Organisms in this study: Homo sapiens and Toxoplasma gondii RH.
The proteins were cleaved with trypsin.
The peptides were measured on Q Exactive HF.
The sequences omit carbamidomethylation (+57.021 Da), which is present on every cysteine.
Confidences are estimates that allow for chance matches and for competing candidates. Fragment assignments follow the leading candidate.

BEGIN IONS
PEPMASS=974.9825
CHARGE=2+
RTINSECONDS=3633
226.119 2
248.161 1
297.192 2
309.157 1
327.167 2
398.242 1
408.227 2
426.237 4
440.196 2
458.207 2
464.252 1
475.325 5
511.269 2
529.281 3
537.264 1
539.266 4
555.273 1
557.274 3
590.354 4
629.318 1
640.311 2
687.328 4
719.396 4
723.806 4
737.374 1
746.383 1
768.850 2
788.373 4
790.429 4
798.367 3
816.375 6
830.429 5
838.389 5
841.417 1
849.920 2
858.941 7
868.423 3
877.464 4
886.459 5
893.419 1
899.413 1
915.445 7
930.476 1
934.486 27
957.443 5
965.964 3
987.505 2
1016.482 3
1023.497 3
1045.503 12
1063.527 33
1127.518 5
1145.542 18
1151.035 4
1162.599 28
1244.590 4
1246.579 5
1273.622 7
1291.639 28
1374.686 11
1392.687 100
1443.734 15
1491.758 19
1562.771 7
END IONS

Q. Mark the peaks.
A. y2+ +TK = 248.161, y4+ +KV = 475.325, y5+ +D = 590.354, y6+ +E = 719.396, y7+ +A = 790.429, y8+ +S = 877.464, y9+ +G = 934.486, y10+ +E = 1063.527, y11+ +V = 1162.599, y12+ +E = 1291.639, y13+ +T = 1392.687, y14+ +V = 1491.758, y14++ = 746.383, y16++ +PA = 830.429, y17++ +G = 858.941, b5+ = 458.207, b6+ +V = 557.274, y12-H2O+ = 1273.622, y13-H2O+ = 1374.686, y14-H2O++ = 737.374, b5-H2O+ = 440.196, b6-H2O+ = 539.266, b7-H2O+ = 640.311, b9-H2O+ = 868.423, b18-NH3++ = 893.419, a6+ = 529.281, internal GPA = 226.119, internal TGPA = 327.167

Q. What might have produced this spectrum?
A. MTGPAVTEVEGSAEDKVTK (0.99)

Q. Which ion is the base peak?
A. Ion: y13+. m/z: 1392.687. Corresponds to the last 13 residues (TEVEGSAEDKVTK), charge 1+.

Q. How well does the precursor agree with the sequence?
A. Referenced to the computed m/z of 974.9802, the error is +2.3 ppm.